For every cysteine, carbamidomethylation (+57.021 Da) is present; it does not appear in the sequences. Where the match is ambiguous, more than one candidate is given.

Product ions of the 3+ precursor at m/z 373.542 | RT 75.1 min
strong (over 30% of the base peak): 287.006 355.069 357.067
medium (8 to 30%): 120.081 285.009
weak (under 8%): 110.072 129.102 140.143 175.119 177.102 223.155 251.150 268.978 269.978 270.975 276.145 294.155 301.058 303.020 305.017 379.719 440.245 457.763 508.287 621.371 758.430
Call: GFGVHISFVR
Certainty: probable
Close rivals: none found
Modifications: none | Molecular formula: C53H79N15O12 | Monoisotopic mass: 1117.6033 Da | Matched intensity: 13% | Bonds covered: 5 of 9 | From protein: ADP-ribosylation factor GTPase activator (A0A0F7SJ67) | Taxon: Phaffia rhodozyma | Stretches of unproven order: G1-F2, G3-V4, S7-V9
Labelled peaks: immonium H at 110.072 | immonium F at 120.081 | y1 at 175.119 | a2 at 177.102 | y6++ at 379.719 | y8++ at 457.763 | y4 at 508.287 | y5 at 621.371 | y6 at 758.430

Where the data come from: The sample is from Phaffia rhodozyma. Proteins were proteolysed with trypsin. The measurements used Q Exactive HF-X as the mass spectrometer and HCD for fragmentation.